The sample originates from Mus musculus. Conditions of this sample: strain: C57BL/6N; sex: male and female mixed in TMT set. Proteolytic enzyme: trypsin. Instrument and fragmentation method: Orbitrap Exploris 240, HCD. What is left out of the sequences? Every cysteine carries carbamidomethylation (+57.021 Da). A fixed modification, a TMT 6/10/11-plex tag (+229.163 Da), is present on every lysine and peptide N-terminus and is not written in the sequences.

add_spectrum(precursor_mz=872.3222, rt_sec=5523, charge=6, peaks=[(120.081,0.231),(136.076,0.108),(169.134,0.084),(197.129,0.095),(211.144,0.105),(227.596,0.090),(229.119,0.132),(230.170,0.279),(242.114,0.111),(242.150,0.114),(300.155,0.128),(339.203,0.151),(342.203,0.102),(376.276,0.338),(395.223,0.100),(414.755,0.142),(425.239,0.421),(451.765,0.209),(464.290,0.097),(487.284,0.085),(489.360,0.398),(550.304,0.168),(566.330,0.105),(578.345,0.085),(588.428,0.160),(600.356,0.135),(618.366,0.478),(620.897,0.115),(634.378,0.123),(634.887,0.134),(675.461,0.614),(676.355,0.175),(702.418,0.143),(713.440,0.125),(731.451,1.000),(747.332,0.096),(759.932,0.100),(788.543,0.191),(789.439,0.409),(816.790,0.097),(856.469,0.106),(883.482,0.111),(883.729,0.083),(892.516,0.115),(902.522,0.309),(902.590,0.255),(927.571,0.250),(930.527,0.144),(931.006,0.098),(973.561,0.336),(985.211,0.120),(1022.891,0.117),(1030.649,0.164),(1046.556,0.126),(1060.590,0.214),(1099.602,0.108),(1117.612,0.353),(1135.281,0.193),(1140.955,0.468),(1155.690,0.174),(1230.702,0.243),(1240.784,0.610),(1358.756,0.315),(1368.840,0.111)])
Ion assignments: 376.276 [y1+ +K], 702.418 [y8++], 759.932 [y9++ +D], 931.006 [y12++ +NLD], 816.790 [y15+++ +KTE], 930.527 [y18+++ +DLL], 1022.891 [y20+++ +NY], 1060.590 [y21+++ +I], 1140.955 [y24+++ +PGS], 1358.756 [y30+++], 618.366 [b4+], 731.451 [b5+ +L], 927.571 [b7+ +PV], 1155.690 [b9+ +LD], 600.356 [b4-H2O+], 713.440 [b5-H2O+], 242.114 [internal-PGS], 300.155 [internal-IDA], 339.203 [internal-IQP], 342.203 [internal-LDL], 425.239 [internal-PVLD], 136.076 [imm(Y)], 230.170 [cleaved tag]
Interpretation: ISTSLPVLDLIDAIQPGSINYDLLKTENLDDEEKLNNAK, 90%
Elemental formula: C221[13C]16H391N51[15N]4O75; Error: +0.1 ppm; Share of listed intensity explained: 42%; Cleavages seen: 13 of 38; Species: Mus musculus